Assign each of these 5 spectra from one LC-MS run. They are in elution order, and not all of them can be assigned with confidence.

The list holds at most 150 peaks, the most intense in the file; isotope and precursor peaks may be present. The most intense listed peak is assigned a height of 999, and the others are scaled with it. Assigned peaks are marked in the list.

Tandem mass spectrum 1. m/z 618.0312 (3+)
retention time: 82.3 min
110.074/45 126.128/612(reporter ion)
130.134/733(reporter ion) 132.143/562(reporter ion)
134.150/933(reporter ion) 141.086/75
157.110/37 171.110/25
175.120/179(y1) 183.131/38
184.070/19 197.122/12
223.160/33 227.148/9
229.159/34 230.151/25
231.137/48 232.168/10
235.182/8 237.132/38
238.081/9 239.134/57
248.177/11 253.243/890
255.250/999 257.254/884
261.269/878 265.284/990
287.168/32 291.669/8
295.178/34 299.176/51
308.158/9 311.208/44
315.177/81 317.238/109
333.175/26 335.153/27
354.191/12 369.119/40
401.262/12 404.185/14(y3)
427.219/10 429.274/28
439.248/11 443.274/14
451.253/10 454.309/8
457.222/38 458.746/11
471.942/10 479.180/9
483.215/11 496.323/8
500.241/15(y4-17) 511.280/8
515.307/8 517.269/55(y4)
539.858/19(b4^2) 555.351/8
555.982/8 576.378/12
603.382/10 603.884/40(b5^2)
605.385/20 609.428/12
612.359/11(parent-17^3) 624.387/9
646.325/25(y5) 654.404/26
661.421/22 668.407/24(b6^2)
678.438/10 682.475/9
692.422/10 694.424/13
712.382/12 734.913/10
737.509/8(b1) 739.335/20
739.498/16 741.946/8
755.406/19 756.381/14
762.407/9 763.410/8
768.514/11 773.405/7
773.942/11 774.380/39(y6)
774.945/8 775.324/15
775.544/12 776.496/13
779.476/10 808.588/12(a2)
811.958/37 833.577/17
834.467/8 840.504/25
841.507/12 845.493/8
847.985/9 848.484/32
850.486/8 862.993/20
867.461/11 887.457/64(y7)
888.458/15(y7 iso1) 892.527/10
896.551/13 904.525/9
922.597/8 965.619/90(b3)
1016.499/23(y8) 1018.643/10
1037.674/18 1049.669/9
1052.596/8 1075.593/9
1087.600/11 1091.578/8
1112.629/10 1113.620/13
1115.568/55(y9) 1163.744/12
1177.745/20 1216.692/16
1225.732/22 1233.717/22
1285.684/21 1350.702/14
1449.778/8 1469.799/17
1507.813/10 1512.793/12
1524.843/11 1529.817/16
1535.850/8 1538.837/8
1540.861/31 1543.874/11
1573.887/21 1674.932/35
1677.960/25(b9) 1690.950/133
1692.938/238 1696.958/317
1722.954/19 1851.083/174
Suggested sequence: (tmtpro)-K(tmtpro)VELQELNDR
Match confidence: highly likely, 90%
Next best: nothing close

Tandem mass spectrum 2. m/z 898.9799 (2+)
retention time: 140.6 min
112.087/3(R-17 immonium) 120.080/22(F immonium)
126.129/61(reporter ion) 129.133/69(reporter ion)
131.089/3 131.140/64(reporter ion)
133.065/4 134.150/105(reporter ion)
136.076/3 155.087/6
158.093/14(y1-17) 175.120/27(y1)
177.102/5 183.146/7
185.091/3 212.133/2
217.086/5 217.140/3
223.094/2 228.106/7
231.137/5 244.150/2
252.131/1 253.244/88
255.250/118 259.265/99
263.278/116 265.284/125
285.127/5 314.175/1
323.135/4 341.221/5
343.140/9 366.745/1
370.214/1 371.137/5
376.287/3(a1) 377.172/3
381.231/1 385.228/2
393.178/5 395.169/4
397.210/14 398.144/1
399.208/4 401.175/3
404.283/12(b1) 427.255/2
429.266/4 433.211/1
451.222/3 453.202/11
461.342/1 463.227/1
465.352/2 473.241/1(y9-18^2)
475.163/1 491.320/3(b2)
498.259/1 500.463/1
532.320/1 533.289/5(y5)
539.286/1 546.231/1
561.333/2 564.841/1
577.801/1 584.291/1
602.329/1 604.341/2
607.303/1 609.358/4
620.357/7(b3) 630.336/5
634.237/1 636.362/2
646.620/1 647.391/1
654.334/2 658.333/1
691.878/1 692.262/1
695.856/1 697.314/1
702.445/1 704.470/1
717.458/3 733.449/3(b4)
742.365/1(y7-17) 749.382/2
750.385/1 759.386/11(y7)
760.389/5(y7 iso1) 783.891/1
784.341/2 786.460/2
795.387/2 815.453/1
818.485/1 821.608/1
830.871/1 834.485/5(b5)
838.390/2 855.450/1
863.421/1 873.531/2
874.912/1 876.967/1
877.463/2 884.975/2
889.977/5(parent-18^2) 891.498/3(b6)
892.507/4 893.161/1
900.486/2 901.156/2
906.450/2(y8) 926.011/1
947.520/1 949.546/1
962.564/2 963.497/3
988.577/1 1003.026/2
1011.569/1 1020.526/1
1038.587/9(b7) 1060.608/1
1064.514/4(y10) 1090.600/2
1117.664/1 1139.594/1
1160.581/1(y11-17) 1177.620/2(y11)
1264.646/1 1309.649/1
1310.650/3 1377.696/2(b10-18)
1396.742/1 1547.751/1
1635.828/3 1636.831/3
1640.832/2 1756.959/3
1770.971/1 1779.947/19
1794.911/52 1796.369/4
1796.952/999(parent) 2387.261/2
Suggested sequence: (tmtpro)-VSELTGFPEMLGGR
Match confidence: about even, 60%
Next best: nothing close

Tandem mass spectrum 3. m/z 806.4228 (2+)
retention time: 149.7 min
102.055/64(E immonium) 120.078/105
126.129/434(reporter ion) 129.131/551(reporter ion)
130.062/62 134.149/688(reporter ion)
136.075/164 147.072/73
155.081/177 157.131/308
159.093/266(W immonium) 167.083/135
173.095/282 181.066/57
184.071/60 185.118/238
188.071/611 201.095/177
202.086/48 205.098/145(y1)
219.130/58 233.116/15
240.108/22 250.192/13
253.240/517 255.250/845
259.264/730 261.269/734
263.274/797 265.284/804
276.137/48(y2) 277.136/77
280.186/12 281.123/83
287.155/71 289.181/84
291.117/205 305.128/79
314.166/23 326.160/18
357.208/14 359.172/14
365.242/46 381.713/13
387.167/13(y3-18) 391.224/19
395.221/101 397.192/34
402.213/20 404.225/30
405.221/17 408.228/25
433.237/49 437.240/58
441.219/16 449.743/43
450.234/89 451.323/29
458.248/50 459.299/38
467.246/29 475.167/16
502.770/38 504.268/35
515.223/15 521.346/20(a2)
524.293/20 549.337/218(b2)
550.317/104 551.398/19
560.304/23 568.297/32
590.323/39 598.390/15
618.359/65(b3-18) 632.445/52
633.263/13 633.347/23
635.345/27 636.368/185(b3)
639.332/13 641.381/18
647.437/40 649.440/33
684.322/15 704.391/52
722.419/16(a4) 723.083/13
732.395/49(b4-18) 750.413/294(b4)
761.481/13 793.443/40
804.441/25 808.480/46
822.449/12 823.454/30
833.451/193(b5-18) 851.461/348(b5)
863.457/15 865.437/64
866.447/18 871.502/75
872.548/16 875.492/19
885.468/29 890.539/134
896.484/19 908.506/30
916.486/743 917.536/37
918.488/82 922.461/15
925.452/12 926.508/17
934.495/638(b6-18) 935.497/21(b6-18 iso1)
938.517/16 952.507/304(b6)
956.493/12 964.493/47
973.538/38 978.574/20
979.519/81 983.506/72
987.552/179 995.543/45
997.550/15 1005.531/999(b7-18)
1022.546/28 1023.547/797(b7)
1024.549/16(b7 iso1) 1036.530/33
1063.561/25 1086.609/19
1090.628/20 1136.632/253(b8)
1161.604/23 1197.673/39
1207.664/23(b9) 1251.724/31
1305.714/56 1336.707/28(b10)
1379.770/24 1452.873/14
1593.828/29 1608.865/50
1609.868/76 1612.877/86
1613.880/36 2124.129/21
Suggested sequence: (tmtpro)-MLSNTTAIAEAW
Match confidence: almost certain, 99%
Next best: nothing close

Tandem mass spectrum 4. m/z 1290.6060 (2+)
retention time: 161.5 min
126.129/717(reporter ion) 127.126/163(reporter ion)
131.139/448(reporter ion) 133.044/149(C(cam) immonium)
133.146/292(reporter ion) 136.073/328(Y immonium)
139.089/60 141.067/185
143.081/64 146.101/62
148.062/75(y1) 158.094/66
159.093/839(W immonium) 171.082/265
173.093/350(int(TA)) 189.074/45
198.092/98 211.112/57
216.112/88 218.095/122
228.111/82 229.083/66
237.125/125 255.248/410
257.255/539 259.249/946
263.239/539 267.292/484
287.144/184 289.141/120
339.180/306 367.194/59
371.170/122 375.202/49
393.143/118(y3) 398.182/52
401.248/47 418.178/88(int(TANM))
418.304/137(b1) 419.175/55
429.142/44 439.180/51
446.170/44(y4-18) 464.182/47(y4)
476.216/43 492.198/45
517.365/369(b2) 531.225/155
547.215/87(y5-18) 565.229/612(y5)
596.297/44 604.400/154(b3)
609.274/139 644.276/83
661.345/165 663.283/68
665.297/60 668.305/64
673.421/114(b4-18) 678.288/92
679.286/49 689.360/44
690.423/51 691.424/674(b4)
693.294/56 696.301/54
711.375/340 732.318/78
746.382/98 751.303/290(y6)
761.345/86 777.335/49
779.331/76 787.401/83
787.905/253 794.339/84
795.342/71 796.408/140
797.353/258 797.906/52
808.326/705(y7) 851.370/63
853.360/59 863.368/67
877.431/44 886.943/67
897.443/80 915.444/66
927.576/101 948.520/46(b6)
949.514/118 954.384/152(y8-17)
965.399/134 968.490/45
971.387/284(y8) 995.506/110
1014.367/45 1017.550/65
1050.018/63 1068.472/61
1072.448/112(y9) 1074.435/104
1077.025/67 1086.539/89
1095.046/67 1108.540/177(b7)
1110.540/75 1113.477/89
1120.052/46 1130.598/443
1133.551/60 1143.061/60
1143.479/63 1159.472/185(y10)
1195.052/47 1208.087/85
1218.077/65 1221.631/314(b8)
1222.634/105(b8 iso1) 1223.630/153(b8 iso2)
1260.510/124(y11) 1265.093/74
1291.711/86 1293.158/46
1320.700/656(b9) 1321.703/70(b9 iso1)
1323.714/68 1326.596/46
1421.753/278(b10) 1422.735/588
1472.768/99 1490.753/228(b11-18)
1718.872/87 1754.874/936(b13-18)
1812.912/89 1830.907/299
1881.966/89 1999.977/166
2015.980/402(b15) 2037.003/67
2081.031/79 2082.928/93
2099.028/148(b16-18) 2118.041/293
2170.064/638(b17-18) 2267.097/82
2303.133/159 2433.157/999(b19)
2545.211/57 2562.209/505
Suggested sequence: (tmtpro)-LVSSPC(cam)C(cam)IVTSTYGWTANME
Match confidence: almost certain, 99%
Next best: nothing close

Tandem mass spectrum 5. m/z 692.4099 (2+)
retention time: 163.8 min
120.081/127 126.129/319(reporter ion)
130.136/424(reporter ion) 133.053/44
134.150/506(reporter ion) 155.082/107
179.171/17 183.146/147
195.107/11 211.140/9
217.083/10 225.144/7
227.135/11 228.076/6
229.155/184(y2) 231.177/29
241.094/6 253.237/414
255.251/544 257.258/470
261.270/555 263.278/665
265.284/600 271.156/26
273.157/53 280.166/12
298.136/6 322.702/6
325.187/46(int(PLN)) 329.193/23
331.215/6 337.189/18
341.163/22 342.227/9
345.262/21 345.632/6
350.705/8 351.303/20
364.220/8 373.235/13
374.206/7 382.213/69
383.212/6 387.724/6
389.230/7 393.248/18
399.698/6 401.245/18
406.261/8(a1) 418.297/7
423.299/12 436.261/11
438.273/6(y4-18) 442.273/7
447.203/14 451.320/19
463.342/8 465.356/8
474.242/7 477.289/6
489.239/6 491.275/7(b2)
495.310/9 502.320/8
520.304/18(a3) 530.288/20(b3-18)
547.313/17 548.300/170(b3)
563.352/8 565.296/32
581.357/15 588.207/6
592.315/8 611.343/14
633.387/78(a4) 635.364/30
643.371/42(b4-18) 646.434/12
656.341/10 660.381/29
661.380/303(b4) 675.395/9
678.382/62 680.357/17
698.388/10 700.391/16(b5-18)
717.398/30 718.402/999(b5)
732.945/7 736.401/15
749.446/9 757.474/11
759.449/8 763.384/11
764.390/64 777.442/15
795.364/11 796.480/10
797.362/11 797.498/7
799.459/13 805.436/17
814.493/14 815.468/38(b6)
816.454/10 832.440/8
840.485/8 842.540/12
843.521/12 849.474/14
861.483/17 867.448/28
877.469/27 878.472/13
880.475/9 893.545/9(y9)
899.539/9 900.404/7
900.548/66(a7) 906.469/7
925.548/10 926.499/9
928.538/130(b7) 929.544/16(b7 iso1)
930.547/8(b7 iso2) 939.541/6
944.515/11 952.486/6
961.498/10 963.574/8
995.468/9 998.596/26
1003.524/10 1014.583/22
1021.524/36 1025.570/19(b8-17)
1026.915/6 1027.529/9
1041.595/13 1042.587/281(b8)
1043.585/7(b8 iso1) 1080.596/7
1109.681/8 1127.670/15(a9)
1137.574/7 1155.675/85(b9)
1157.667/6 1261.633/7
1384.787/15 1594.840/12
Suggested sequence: (tmtpro)-EGGLGPLNIPL
Match confidence: almost certain, 99%
Next best: nothing close

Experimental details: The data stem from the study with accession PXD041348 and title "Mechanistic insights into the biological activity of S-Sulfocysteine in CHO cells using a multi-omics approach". Sample: Cricetulus griseus. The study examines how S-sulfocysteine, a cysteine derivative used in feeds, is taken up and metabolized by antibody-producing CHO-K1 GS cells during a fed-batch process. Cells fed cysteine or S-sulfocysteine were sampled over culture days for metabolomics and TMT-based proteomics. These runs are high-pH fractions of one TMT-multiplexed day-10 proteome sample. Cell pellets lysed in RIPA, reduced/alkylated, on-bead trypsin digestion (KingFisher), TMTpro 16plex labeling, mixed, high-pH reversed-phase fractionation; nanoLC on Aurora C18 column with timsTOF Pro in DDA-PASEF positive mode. Sample conditions: run type: fraction series; strain: CHO-K1 GS; material: cells; extract: tryptic peptides, high pH reversed-phase fraction; fraction: fraction 3. The proteins had been digested by trypsin. Instrument | timsTOF Pro.